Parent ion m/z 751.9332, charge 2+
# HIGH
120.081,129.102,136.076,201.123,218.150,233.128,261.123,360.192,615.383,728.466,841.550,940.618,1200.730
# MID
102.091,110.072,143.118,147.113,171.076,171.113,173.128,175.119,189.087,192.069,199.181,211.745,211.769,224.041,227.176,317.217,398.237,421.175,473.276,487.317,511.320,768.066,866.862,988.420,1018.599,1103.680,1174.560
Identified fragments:
147.113,y1
218.150,y2
317.217,y3
615.383,y7
728.466,y8
841.550,y9
940.618,y10
1103.680,y11
1200.730,y12
189.087,b2
129.102,y1-H2O
201.123,y2-NH3
171.076,b2-H2O
143.118,int IG-CO
171.113,int IG
199.181,int LI-CO
227.176,int LI
233.128,int PY-CO
261.123,int PY
360.192,int PYV
473.276,int PYVL
136.076,imm(Y)
Top candidate: TSNPYVLIGAGLVAK (secure)
Formula: C69H115N17O20 | Precursor error: +0.9 ppm | Bond coverage: 10 of 14 | From protein: Aconitate hydratase A (citB, P09339) | Location: 453-467 | Taxon: Bacillus subtilis | Termini: one end was not made by the enzyme | Order taken from the database: T1-S2, G9-L12

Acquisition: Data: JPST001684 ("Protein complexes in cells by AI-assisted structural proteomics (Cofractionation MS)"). The specimen is from Bacillus subtilis subsp. subtilis str. 168. Recorded for this sample: strain: 168. Protein digestion was performed with trypsin. Spectra were acquired on Q Exactive.